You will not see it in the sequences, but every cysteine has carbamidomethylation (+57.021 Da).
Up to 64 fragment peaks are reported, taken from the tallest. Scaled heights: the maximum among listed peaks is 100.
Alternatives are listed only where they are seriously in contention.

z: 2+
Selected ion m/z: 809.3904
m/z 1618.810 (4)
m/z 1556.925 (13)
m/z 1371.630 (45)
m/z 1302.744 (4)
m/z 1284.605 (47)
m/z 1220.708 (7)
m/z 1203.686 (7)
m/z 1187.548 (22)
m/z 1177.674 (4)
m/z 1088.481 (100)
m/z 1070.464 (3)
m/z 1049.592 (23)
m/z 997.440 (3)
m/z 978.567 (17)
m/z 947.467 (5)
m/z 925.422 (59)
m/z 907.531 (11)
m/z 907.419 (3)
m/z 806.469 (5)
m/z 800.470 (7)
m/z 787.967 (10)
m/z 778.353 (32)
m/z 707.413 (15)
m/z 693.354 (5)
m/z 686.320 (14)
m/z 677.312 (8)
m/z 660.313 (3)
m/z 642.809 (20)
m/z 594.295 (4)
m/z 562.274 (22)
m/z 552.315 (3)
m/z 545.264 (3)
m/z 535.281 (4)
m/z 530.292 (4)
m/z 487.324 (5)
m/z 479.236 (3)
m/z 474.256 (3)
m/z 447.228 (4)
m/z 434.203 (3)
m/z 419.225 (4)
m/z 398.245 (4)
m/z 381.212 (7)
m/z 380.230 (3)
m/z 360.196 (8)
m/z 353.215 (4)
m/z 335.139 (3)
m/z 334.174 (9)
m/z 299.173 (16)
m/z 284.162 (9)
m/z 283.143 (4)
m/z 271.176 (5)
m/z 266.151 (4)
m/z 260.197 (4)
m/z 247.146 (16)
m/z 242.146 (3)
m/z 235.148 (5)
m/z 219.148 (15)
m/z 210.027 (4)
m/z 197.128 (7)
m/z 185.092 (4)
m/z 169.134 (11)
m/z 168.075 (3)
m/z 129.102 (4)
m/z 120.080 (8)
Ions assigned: y4 = 562.274; y5 +D = 677.312; y6 +T = 778.353; y7 +F = 925.422; y8 +Y = 1088.481; y9 +V = 1187.548; y10 +P = 1284.605; y10^2 = 642.809; y11 +S = 1371.630; y11^2 = 686.320; b2 +FV = 247.146; b3 +S = 334.174; b5 +PV = 530.292; b6 +Y = 693.354; y2-NH3 = 271.176; y7-H2O = 907.419; y8-H2O = 1070.464; a2 = 219.148; PV-CO internal = 169.134; SP internal = 185.092; PV internal = 197.128; VSP-H2O internal = 266.151; VSP internal = 284.162; immonium F = 120.080
Suggested sequence: FVSPVYFTDCNLR (0.99)
PTMs: only the fixed ones
Chemical formula: C74H108N18O21S
Calculated mass: 1616.7657 Da
Error: +0.3 ppm
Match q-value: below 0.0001
Precursor neutral mass: 1616.766 Da
Order taken from the database: F1-V2, C10-R13

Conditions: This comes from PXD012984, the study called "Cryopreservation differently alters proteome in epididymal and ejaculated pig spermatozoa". The sample was taken from Sus scrofa domesticus. Experimental condition: material: spermatozoa. Protein digestion was performed with trypsin. Instrument for these spectra: TripleTOF 5600.